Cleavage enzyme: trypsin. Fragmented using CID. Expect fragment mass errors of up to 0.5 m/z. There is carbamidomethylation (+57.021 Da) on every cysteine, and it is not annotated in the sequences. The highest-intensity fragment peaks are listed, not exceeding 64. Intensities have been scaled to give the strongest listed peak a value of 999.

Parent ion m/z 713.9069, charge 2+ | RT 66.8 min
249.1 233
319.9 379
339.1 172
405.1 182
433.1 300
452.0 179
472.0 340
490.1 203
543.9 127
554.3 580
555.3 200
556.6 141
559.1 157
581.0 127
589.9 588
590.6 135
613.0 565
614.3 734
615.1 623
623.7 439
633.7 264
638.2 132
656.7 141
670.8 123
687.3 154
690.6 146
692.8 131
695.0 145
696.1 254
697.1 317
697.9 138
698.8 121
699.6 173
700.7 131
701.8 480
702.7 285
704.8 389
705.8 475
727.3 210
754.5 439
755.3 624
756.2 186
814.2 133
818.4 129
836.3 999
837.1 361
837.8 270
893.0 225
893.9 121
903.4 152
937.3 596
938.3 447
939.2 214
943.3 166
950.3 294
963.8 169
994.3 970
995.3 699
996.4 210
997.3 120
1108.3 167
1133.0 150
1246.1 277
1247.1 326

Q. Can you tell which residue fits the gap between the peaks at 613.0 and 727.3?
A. The gap comes to 114.3. The residue that fits is asparagine (N), residue mass 114.0.

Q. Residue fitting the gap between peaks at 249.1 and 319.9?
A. A gap of 70.8 fits alanine (A), residue mass 71.0.

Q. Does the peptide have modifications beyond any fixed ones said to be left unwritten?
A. No, none.

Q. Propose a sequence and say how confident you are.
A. TFAIGPLNPVEIR
Confidence: confident, 99%

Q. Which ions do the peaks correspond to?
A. b2 = 249.1, b3 = 319.9, a4 = 405.1, b4 = 433.1, b5-H2O = 472.0, b5 = 490.1, y10++ = 554.3, y11++ = 589.9, y5 = 613.0, parent-H2O++ = 704.8, y6 = 727.3, b8 = 814.2, y8 = 937.3, y8 M+1 = 938.3, y9 = 994.3, y9 M+1 = 995.3

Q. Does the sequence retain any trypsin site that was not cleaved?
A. None present.

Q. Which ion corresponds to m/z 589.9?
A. The signal at m/z 589.9 corresponds to y11++, namely the last 11 residues (AIGPLNPVEIR), charge 2+.

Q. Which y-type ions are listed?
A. y5, y6, y8, y9, y10 and y11.

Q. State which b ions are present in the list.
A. b2, b3, b4, b5 and b8.